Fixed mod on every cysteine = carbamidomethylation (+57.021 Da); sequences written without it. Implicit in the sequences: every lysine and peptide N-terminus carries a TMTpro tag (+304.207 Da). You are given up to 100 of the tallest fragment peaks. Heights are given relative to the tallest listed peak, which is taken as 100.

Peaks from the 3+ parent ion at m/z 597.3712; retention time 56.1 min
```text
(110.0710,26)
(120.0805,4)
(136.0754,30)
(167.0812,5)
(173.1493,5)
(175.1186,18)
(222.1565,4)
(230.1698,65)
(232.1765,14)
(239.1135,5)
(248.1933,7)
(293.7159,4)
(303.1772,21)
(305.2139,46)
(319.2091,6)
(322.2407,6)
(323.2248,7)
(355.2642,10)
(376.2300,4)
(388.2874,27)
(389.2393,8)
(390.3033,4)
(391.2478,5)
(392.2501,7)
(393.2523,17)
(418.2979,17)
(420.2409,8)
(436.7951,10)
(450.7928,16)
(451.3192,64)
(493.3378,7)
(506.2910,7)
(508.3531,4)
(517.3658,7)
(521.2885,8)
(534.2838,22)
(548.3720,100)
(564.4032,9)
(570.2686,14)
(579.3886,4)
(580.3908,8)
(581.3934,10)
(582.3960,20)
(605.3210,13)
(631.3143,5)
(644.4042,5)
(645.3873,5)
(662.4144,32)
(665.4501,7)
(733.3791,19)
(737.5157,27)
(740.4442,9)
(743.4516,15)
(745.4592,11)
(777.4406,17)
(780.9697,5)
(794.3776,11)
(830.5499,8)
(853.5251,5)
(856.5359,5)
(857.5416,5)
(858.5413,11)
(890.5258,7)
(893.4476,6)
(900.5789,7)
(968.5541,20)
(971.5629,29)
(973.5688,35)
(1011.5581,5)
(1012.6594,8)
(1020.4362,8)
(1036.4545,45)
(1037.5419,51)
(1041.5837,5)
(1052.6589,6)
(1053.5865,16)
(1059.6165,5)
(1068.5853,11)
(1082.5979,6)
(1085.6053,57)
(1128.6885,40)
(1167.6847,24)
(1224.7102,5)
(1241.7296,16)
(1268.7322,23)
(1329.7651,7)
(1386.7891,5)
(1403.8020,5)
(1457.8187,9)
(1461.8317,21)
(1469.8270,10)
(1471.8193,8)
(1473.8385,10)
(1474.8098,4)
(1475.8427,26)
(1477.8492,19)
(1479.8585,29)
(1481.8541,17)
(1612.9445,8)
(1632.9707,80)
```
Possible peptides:
1. KYIDNPK (near certain)
Mods: only the fixed ones | Chemical formula: C64[13C]21H139N13[15N]6O21 | Monoisotopic mass: 1789.0920 Da | Cleavages seen: 6 of 6 | Protein match: ATP-dependent RNA helicase DDX1 (Ddx1, Q91VR5)
Fragment matches:
mz,ion
136.0754,imm(Y)
305.2139,cleaved tag
450.7928,b2²⁺
451.3192,y1
548.3720,y2
644.4042,y3-H2O
645.3873,y3-NH3
662.4144,y3
737.5157,b1
777.4406,y4
890.5258,y5
900.5789,b2
1053.5865,y6
1128.6885,b4
1224.7102,b5-H2O
Probable co-eluting peptide: SEVKDTHSEVTLK, charge 4, m/z 597.10; its peaks: b2 521.2885, y2 564.4032, y3 665.4501, b4 1052.6589, b5 1167.6847, b6 1268.7322

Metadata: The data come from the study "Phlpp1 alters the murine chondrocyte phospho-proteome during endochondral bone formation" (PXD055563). This sample is of Mus musculus origin. Conditions of this sample: material: chondrocytes; extract: total protein (unenriched); fraction: 03. The digestion used trypsin. Tandem mass spectra were obtained on Orbitrap Fusion Lumos.